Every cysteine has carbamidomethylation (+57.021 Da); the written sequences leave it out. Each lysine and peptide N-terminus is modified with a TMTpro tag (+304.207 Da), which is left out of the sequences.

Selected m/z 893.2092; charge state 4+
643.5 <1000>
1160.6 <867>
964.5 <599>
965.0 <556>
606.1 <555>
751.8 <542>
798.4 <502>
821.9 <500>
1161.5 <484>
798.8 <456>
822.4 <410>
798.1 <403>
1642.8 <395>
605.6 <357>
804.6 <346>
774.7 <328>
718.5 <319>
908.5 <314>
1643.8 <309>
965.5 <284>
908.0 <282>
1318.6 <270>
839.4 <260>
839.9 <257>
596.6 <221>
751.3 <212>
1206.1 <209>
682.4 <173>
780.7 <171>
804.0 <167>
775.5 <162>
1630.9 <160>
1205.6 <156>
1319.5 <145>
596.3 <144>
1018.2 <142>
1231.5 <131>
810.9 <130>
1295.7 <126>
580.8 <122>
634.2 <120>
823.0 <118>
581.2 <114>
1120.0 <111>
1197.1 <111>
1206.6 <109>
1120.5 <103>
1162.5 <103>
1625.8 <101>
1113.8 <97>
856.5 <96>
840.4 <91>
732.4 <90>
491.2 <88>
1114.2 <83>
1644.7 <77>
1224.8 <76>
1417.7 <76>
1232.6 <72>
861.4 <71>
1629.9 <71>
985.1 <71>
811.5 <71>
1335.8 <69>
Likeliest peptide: YRGEVEPIDSVAGHIPGAVSAPTTENVTADGR - 99%
Modifications: only the fixed ones
Monoisotopic mass: 3568.8082 Da
Explained intensity: 46%
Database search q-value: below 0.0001
Organism: Streptomyces formicae
Order not fixed by the main ion series: Y1-D9, S10-A12, P16-A18, P22-T24, T28-D30, G31-R32
Fragment annotation: 580.8 = y11++ | 596.3 = a2 | 682.4 = b9++ | 718.5 = b18+++ | 732.4 = y7 | 751.8 = b19+++ | 780.7 = b20+++ | 810.9 = b12++ | 821.9 = y17++ | 839.9 = b13++ | 861.4 = y8 | 908.0 = b14++ | 964.5 = b15++ | 985.1 = b26+++ | 1018.2 = b27+++ | 1113.8 = b30+++ | 1160.6 = y11 | 1161.5 = y11 M+1 | 1197.1 = b21-NH3++ or b21-H2O++ | 1205.6 = b21++ | 1231.5 = y12 | 1232.6 = y12 M+1 | 1295.7 = b23-H2O++ | 1318.6 = y13 | 1319.5 = y13 M+1 | 1335.8 = a9 | 1417.7 = y14 | 1625.8 = y17-NH3 | 1642.8 = y17 | 1643.8 = y17 M+1

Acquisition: The specimen is from Streptomyces formicae. Sample conditions: material: whole-cell biomass; medium: SFM agar; time: 5 days growth. The sample was digested using trypsin. How were the spectra acquired? On Orbitrap Eclipse, using CID. The fragment scans are low resolution (about ±0.5 m/z).